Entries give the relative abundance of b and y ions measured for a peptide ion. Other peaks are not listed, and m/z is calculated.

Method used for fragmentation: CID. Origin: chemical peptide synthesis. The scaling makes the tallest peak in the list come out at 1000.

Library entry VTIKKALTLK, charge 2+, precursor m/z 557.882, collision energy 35
1015.687 21 = y9
968.650 310 = b9
914.640 334 = y8
855.566 134 = b8
801.556 598 = y7
754.519 167 = b7
673.461 1000 = y6
641.434 80 = b6
570.397 46 = b5
545.366 454 = y5
508.347 538 = y9(2+)
484.829 147 = b9(2+)
474.329 123 = y4
457.823 655 = y8(2+)
442.302 43 = b4
428.287 23 = b8(2+)
401.281 175 = y7(2+)
361.245 134 = y3
337.234 7 = y6(2+)
321.221 6 = b6(2+)
314.207 19 = b3
273.186 3 = y5(2+)
260.197 100 = y2
201.123 92 = b2

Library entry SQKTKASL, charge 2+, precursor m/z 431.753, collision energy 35
775.467 8 = y7
731.405 60 = b7
647.409 1000 = y6
644.373 104 = b6
573.336 98 = b5
519.314 548 = y5
445.241 57 = b4
418.266 109 = y4
388.237 116 = y7(2+)
366.206 265 = b7(2+)
344.193 76 = b3
324.208 91 = y6(2+)
322.690 40 = b6(2+)
290.171 31 = y3
287.171 6 = b5(2+)
260.160 3 = y5(2+)
223.124 2 = b4(2+)
219.134 139 = y2
216.098 429 = b2
209.637 1 = y4(2+)
132.102 27 = y1

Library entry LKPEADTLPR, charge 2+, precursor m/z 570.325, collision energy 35
1026.558 1 = y9
965.530 2 = b9
898.463 1000 = y8
868.477 14 = b8
801.410 17 = y7
755.393 5 = b7
672.367 45 = y6
654.346 29 = b6
601.330 18 = y5
539.319 60 = b5
513.783 46 = y9(2+)
486.303 60 = y4
483.269 1 = b9(2+)
468.282 15 = b4
449.735 428 = y8(2+)
401.209 2 = y7(2+)
385.256 10 = y3
378.200 1 = b7(2+)
339.239 6 = b3
336.687 1 = y6(2+)
301.169 1 = y5(2+)
272.172 17 = y2
270.163 2 = b5(2+)
242.186 152 = b2
175.119 2 = y1